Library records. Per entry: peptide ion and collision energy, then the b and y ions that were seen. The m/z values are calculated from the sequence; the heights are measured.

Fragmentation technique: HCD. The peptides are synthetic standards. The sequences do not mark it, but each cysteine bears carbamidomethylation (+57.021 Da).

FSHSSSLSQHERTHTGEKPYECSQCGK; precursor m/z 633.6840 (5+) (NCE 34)
147.113 32 y1
204.134 53 y2
235.108 30 b2
364.165 64 y3
372.167 30 b3
459.199 14 b4
564.726 52 y9^2
579.255 58 y5
628.774 24 y10^2
633.263 21 b6
646.625 27 y16^3
689.639 32 y17^3
735.325 100 y18^3
739.286 86 y6
746.347 29 b7
772.329 55 y13^2
778.011 39 y19^3
807.022 29 y20^3
868.329 61 y7
1031.392 28 y8
1128.445 65 y9

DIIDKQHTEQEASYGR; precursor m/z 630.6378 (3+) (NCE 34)
175.119 18 y1
229.118 100 b2
232.140 17 y2
241.622 1 y4^2
277.140 1 y5^2
293.166 1 b5^2
342.202 7 b3
395.204 16 y3
405.691 1 y7^2
425.725 7 b7^2
457.229 2 b4
476.248 5 b8^2
482.236 34 y4
520.736 1 y9^2
540.770 4 b9^2
553.273 43 y5
585.324 1 b5
589.265 16 y10^2
604.799 2 b10^2
653.295 4 y11^2
669.320 2 b11^2
682.315 25 y6
704.839 1 b12^2
713.383 3 b6
717.342 18 y12^2
748.355 1 b13^2
774.856 32 y13^2
810.374 23 y7
831.398 32 y14^2
850.442 2 b7
939.417 18 y8
1040.464 16 y9
1177.523 1 y10

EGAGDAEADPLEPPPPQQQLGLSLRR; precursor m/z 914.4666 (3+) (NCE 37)
175.119 21 y1
187.071 8 b2
258.108 3 b3
315.130 4 b4
331.220 1 y2
430.157 3 b5
471.796 1 y8^2
501.194 2 b6
531.336 1 y4
535.825 1 y9^2
599.854 1 y10^2
630.237 3 b7
648.381 11 y11^2
696.907 35 y12^2
701.274 1 b8
701.442 2 y6
745.434 29 y13^2
793.960 100 y14^2
814.526 2 y7
816.301 2 b9
858.481 4 y15^2
915.023 4 y16^2
942.584 1 y8
963.550 54 y17^2
1021.063 3 y18^2
1056.582 3 y19^2
1070.643 1 y9
1121.103 2 y20^2
1156.621 2 y21^2
1214.135 1 y22^2
1242.646 1 y23^2
1295.754 3 y11
1392.807 5 y12
1489.860 2 y13
1586.912 2 y14

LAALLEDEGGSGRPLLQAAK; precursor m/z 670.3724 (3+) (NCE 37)
147.113 26 y1
185.128 100 b2
218.150 26 y2
256.166 82 b3
289.187 23 y3
369.250 16 b4
417.246 9 y4
477.298 2 y9^2
520.814 2 y10^2
530.330 6 y5
549.325 3 y11^2
577.836 14 y12^2
642.357 22 y13^2
699.870 22 y14^2
740.466 10 y7
764.392 31 y15^2
820.934 26 y16^2
877.476 6 y17^2
912.994 5 y18^2
948.513 3 y19^2
953.589 5 y9
1040.621 3 y10
1097.643 6 y11
1154.664 18 y12
1283.707 9 y13
1366.696 1 b14
1398.734 15 y14
1527.776 8 y15
1640.860 2 y16

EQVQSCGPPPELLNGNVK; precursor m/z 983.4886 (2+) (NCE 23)
147.113 7 y1
258.108 17 b2
357.177 10 b3
417.246 26 y4
485.235 23 b4
531.289 34 y5
572.267 8 b5
644.373 28 y6
732.298 22 b6
741.375 18 y14^2
757.457 22 y7
789.320 45 b7
805.404 50 y15^2
854.938 56 y16^2
1080.605 26 y10
1177.658 100 y11
1234.679 75 y12
1394.710 23 y13
1435.689 8 b13
1481.742 32 y14
1549.732 6 b14

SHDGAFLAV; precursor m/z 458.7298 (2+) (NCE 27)
118.086 46 y1
189.123 49 y2
225.098 4 b2
302.207 1 y3
308.130 2 b6^2
340.125 3 b3
364.672 9 b7^2
397.147 2 b4
400.190 2 b8^2
468.184 14 b5
615.252 89 b6
728.336 100 b7
799.373 49 b8

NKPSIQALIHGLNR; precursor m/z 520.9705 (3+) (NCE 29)
175.119 1 y1
243.145 9 b2
289.162 1 y2
298.667 5 y5^2
334.690 1 b6^2
340.198 1 b3
355.209 1 y6^2
370.208 2 b7^2
402.246 1 y3
411.751 1 y7^2
426.751 1 b8^2
447.269 1 y8^2
459.267 9 y4
483.293 3 b9^2
511.299 2 y9^2
540.314 1 b5
551.822 1 b10^2
567.841 4 y10^2
580.333 1 b11^2
596.326 12 y5
611.357 6 y11^2
659.883 100 y12^2
668.373 1 b6
709.410 6 y6
739.410 2 b7
822.494 3 y7
852.494 2 b8
893.532 3 y8
965.578 1 b9
1021.590 3 y9
1134.674 1 y10
1221.706 1 y11

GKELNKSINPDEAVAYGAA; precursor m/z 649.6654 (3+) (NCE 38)
161.092 88 y2
186.124 46 b2
218.114 31 y3
315.166 32 b3
381.177 14 y4
428.250 19 b4
452.214 1 y5
492.777 8 b9^2
541.304 4 b10^2
542.293 12 b5
598.817 33 b11^2
663.338 44 b12^2
670.388 13 b6
698.857 100 b13^2
748.391 21 b14^2
757.420 5 b7
783.910 12 b15^2
870.504 10 b8
984.547 27 b9
1196.627 3 b11
1325.670 2 b12
1396.707 6 b13

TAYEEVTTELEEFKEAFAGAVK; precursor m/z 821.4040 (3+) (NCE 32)
147.113 23 y1
173.092 65 b2
246.181 16 y2
336.155 29 b3
374.240 22 y4
445.277 14 y5
465.198 15 b4
534.298 7 y10^2
592.345 17 y6
594.241 6 b5
719.882 21 y13^2
784.404 18 y14^2
792.425 25 y8
834.928 32 y15^2
885.451 100 y16^2
920.520 22 y9
934.986 39 y17^2
999.507 59 y18^2
1064.028 51 y19^2
1067.588 24 y10
1145.560 29 y20^2
1196.631 24 y11
1325.674 28 y12
1438.758 25 y13
1567.800 9 y14
1668.848 12 y15

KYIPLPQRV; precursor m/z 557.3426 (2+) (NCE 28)
118.086 10 y1
274.187 1 y2
292.166 6 b2
355.221 3 y6^2
405.250 28 b3
411.763 4 y7^2
498.803 1 b8^2
499.299 7 y4
612.383 2 y5
615.386 2 b5
709.436 100 y6
822.520 18 y7
985.583 27 y8

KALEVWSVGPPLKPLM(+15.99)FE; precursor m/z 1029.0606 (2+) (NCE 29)
148.060 10 y1
200.139 10 b2
313.223 18 b3
442.164 16 y3
442.266 25 b4
541.334 66 b5
652.301 79 y5
727.414 37 b6
780.396 24 y6
814.446 27 b7
882.000 11 b16^2
913.514 89 b8
955.534 44 b17^2
970.536 47 b9
1087.586 72 y9
1144.607 100 y10
1243.676 14 y11
1277.725 12 b12
1330.708 26 y12
1405.820 20 b13

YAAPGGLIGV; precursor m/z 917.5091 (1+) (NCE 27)
175.108 1 y2
235.108 1 b2
288.192 1 y3
306.145 2 b3
401.276 1 y4
403.198 1 b4
458.297 1 y5
460.219 1 b5
515.319 1 y6
517.241 5 b6
612.372 100 y7
630.325 35 b7
683.409 24 y8
743.409 34 b8
754.446 1 y9
800.430 7 b9

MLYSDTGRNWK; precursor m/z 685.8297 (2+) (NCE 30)
147.113 12 y1
245.132 85 b2
333.192 6 y2
381.206 6 y6^2
408.195 14 b3
438.720 4 y7^2
447.235 4 y3
482.236 16 y8^2
495.227 2 b4
563.767 94 y9^2
603.336 2 y4
610.254 4 b5
612.777 2 b10^2
620.309 40 y10^2
660.358 15 y5
761.405 51 y6
876.432 26 y7
924.424 3 b8
963.464 79 y8
1038.467 9 b9
1126.528 100 y9
1224.547 7 b10
1239.612 10 y10